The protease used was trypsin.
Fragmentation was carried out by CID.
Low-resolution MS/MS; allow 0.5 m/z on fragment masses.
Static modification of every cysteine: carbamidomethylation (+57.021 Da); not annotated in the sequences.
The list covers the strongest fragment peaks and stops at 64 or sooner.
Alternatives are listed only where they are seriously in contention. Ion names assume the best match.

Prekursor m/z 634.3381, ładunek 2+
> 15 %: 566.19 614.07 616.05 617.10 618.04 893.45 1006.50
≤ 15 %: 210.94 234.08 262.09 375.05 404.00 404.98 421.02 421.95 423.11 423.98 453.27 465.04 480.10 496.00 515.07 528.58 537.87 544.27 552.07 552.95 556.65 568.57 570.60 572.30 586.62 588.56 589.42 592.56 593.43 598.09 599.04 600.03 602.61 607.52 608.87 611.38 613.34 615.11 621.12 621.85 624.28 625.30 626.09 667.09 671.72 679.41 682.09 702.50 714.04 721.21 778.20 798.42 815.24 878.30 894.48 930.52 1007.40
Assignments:
453.27  y3 +DYR
566.19  y4 +L
679.41  y5 +L
893.45  y7 +DV
1006.50  y8 +L
262.09  b2 +NF
375.05  b3 +L
589.42  b5 +DV
702.50  b6 +L
930.52  b8 +LD
572.30  b5-NH3
798.42  b7-NH3
234.08  a2
894.48  y7 M+1
1007.40  y8 M+1
ID: NFLDVLLDYR
Confidence: 99%
Modifications: none
Measured neutral mass: 1266.662 Da
Residues the ladder does not order: N1-F2, D4-V5, Y9-R10